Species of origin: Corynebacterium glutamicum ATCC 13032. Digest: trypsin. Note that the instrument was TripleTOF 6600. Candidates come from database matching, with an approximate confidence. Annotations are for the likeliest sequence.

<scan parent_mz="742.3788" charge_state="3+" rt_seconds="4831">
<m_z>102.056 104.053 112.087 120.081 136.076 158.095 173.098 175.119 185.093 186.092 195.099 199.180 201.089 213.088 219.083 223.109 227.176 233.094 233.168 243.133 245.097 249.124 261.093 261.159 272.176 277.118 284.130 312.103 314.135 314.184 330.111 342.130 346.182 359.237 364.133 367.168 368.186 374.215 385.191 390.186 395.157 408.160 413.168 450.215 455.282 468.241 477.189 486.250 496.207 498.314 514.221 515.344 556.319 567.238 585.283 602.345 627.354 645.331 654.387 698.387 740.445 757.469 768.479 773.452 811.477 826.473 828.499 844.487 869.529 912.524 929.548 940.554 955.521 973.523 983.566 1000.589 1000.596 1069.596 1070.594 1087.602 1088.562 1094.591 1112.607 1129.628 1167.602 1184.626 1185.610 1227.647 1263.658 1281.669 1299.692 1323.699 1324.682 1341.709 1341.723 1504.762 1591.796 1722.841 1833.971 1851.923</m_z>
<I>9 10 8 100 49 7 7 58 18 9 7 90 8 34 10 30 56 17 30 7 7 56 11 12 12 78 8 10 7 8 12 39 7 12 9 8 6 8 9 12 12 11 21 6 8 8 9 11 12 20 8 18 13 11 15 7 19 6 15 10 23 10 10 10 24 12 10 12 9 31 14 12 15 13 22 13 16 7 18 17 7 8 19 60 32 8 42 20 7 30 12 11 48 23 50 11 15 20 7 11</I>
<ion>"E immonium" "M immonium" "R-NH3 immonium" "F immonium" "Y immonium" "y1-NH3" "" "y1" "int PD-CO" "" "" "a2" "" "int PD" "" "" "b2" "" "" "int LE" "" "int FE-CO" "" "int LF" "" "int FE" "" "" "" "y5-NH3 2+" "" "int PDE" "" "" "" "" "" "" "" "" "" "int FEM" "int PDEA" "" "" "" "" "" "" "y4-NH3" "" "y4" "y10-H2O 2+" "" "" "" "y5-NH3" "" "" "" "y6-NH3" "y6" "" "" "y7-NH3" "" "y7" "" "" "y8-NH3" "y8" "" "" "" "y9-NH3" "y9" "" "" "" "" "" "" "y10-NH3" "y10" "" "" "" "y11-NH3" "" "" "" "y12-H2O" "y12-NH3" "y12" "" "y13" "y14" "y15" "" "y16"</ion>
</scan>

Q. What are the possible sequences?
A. ILFEMSYPDEATALEALRR (0.99)

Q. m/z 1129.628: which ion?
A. The signal at m/z 1129.628 corresponds to y10, namely the last 10 residues (EATALEALRR), charge 1+.

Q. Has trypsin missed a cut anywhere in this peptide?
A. Yes, 1: after R18.

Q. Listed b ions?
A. b2.

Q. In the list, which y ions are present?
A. y1, y4, y6, y7, y8, y9, y10, y12, y13, y14, y15 and y16.